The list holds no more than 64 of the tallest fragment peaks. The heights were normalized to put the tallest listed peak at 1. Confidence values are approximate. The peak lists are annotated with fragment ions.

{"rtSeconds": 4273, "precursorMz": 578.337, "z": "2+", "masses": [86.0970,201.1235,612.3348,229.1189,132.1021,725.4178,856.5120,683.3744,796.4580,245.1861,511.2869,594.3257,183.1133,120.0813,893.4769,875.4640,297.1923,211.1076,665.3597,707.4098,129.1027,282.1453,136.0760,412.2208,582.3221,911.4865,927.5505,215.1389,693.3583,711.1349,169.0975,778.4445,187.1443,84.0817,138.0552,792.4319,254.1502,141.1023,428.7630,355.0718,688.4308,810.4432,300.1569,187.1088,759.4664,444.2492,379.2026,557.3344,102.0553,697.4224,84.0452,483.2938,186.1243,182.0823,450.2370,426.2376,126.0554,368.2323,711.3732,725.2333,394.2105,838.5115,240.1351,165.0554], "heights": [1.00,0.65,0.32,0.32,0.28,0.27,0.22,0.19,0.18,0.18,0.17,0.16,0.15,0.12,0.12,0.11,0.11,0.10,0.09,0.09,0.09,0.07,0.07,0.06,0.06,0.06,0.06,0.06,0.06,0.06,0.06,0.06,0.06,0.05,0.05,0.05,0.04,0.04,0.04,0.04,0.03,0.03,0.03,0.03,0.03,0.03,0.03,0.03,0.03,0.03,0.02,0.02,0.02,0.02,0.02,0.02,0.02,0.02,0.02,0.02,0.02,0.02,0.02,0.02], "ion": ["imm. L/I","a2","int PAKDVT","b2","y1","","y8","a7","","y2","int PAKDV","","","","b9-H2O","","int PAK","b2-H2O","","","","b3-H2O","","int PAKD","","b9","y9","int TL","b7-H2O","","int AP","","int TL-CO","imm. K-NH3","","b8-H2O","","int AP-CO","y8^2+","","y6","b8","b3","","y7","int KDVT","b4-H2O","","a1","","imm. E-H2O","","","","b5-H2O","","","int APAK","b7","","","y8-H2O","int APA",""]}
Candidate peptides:
- EVAPAKDVTLL (99%)
Molecular formula: C52H90N12O17; Bonds covered: 8 of 10; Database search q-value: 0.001; Organism: Homo sapiens

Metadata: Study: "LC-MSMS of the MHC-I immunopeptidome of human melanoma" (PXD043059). The sample under study is from Homo sapiens. Sample conditions: extract: MHC class I immunoprecipitated peptides. The peptides were not produced by a protease digestion step. Measured on orbitrap.